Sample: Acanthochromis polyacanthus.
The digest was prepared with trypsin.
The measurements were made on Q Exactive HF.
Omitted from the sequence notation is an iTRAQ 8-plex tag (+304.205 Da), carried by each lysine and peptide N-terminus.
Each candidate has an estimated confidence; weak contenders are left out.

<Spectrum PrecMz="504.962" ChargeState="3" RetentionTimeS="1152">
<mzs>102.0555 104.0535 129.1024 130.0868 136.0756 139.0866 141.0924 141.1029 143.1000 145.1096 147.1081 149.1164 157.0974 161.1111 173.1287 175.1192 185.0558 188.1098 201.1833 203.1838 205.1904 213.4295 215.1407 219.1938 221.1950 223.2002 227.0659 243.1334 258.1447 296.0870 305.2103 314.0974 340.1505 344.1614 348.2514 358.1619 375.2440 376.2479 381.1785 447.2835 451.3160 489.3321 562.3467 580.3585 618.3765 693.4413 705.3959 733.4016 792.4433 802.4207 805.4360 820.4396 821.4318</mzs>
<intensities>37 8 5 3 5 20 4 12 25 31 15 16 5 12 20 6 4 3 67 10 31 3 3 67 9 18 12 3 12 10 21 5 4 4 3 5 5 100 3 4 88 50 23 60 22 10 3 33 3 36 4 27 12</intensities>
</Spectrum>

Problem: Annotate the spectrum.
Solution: imm(E) at 102.0555, internal IE at 243.1334, cleaved tag at 305.2103, internal IED-18 at 340.1505, a(1) at 348.2514, internal IED at 358.1619, b(1) at 376.2479, y(1) at 451.3160, b(2) at 489.3321, y(2)-18 at 562.3467, y(2) at 580.3585, b(3) at 618.3765, y(3) at 693.4413, b(4) at 733.4016, b(5)-18 at 802.4207, b(5) at 820.4396

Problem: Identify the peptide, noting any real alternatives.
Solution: AIEDSIEK
P(correct): 99%

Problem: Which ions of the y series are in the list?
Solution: y1, y2 and y3.

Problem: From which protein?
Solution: Glutamine synthetase (A0A3Q1FN34), residues 269 to 276.